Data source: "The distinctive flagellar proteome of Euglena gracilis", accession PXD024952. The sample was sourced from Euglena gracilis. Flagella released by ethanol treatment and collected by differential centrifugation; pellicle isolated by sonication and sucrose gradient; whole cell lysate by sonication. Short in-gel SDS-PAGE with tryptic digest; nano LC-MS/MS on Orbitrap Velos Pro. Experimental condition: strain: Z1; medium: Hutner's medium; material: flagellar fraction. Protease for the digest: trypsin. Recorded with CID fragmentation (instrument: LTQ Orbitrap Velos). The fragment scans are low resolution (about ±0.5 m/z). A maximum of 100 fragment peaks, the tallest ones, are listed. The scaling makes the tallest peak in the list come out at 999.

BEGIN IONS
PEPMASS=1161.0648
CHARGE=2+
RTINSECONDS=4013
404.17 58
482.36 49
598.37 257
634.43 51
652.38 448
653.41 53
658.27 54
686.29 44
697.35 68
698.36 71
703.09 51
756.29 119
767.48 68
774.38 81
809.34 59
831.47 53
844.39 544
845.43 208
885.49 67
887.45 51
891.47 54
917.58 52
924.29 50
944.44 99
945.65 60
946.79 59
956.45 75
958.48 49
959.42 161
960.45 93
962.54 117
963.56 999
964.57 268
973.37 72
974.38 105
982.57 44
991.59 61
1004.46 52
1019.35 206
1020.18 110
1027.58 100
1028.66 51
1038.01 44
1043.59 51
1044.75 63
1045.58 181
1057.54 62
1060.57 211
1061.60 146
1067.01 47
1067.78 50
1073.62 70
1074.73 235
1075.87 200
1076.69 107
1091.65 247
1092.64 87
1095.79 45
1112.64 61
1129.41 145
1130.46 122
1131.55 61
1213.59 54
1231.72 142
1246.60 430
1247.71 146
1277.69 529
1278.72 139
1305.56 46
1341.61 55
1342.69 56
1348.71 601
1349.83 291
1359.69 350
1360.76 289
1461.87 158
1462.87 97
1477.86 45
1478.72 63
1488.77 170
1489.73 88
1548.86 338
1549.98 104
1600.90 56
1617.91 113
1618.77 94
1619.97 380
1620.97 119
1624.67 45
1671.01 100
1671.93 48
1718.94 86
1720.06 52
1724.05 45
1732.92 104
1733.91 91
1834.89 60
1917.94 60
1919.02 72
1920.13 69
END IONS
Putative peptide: GILGFTDEELVSTDFVH[Carbamidomethyl]DNR
Match confidence: leaning, 80%
Other contenders: GILGFTDEELVSTDFVHD[Carbamidomethyl]NR (doubtful, 10%)
The site of the modification is ambiguous.
Protein match: Glyceraldehyde-3-phosphate dehydrogenase (gapC, Q43311)
Position in protein: 287-306
Observed mass: 2320.115 Da
Peak identities (first sequence):
404.17 y3
598.37 y4
697.35 y5
844.39 y6
959.42 y7
1060.57 y8
1246.60 y10
1359.69 y11
1488.77 y12
1617.91 y13
809.34 y13++
1732.92 y14
917.58 y15++
962.54 b9
1477.86 b14
1624.67 b15
1917.94 b17
1341.61 y11-H2O
1342.69 y11-NH3
686.29 b7-H2O
944.44 b9-H2O
1057.54 b10-H2O
845.43 y6 isotope
960.45 y7 isotope
1061.60 y8 isotope
1247.71 y10 isotope
1360.76 y11 isotope
1489.73 y12 isotope
1618.77 y13 isotope
1733.91 y14 isotope
1919.02 b17 isotope